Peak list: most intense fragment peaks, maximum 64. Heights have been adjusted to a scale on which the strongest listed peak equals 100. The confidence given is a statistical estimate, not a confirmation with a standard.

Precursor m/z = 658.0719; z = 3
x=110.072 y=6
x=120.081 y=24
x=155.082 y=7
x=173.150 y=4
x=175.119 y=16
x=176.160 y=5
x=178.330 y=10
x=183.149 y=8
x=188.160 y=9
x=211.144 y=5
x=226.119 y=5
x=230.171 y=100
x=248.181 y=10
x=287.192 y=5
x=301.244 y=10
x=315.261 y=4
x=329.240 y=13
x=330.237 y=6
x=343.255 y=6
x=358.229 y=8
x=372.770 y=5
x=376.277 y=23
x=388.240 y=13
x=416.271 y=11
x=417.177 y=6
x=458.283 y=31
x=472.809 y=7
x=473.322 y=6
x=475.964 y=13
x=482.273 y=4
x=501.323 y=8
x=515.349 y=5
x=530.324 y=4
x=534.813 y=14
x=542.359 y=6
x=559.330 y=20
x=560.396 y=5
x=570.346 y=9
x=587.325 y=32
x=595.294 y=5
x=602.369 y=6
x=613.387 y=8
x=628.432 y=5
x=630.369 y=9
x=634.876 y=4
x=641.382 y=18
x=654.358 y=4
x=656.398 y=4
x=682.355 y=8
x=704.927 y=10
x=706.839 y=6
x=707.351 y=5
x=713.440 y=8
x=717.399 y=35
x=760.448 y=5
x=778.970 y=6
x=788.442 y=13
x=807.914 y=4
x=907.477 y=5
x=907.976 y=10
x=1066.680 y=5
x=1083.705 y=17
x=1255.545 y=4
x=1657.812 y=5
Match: (+229.16)-VSPGAFTPLVK(+229.16)LER - 99%
PTMs: a TMT 6/10/11-plex tag on the N-terminus and a TMT 6/10/11-plex tag on K11
Formula: C86[13C]8H156N20[15N]2O23
Monoisotopic mass: 1971.1923 Da
Error: +0.8 ppm
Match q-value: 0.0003
Precursor neutral mass: 1971.194 Da
Order taken from the database: P3-G4, F6-T7, P8-E13
Labelled peaks: 120.081 -> imm(F), 175.119 -> y1+, 226.119 -> internal-PGA, 230.171 -> tag ion, 301.244 -> a1+, 329.240 -> b1+, 416.271 -> b2+, 542.359 -> y7++, 570.346 -> b4+, 613.387 -> a5+, 641.382 -> b5+, 778.970 -> y12++, 1066.680 -> y7-NH3+, 1083.705 -> y7+

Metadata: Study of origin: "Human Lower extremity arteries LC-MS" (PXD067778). The sample originates from Homo sapiens. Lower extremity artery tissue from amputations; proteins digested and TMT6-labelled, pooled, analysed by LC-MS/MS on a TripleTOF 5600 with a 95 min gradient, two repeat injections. Recorded for this sample: material: lower extremity artery. For digestion, trypsin was used. Instrument: TripleTOF 5600 (fragmentation by HCD).